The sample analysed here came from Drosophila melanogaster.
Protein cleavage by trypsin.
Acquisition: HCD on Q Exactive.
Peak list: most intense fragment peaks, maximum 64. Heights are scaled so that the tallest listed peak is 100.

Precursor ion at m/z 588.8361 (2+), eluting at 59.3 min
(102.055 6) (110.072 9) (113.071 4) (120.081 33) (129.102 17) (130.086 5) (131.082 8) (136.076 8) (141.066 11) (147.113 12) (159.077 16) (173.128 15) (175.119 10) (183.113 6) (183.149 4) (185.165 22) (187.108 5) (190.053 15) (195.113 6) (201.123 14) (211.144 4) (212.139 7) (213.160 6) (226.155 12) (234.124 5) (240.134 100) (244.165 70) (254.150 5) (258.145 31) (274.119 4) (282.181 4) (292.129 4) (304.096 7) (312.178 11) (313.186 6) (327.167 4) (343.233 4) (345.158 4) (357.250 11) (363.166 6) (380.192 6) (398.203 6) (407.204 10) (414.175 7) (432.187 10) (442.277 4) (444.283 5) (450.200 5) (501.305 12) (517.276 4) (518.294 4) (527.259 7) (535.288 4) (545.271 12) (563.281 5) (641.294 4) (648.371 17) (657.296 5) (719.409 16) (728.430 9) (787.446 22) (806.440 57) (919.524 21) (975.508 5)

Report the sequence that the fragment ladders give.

In neutral form, the 2+ precursor at m/z 588.8361 has a mass of 1175.658 Da.

Stepping through the y ions from the C-terminus, beginning from water plus a proton (19.018):
y1 147.113: +128.095 = K
y2 244.165: +97.052 = P
y3 357.250: +113.085 = L/I
y4 444.283: +87.033 = S
y5 501.305: +57.022 = G
y6 648.371: +147.066 = F
y7 719.409: +71.038 = A
y8 806.440: +87.031 = S
y9 919.524: +113.084 = L/I
Interval from the last y ion to the full peptide (MH+): 257.14 = possibly E + K, or R + T (order not shown)

The b-ion series, read from the N-terminus, with a start of 1.007 (one proton):
b2 159.077: +158.070 = possibly A + S, or G + T (order not shown)
b3 258.145: +99.068 = V

Combined: [158.070 Da]VLSAFGSLPK. These steps give only the mass of each gap. Any L could be I.

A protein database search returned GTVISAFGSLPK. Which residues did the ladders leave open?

GT weighs 158.069, for the gap of 158.070.
Whole peptide: calculated 1175.655 Da, measured 1175.658.

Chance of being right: 99%
Fragment annotation:
immonium F: 120.081
y1-H2O: 129.102
y1-NH3: 130.086
a2: 131.082
b2-H2O: 141.066
y1: 147.113
b2: 159.077
TV-CO internal: 173.128
TV-H2O internal: 183.113
LP-CO internal: 183.149
VI-CO internal: 185.165
TV internal: 201.123
LP internal: 211.144
VI internal: 213.160
y2-H2O: 226.155
b3-H2O: 240.134
y2: 244.165
b3: 258.145
FGS-H2O internal: 274.119
FGS internal: 292.129
y3: 357.250
SAFG internal: 363.166
y4: 444.283
y5: 501.305
y6: 648.371
y7: 719.409
y8: 806.440
y9: 919.524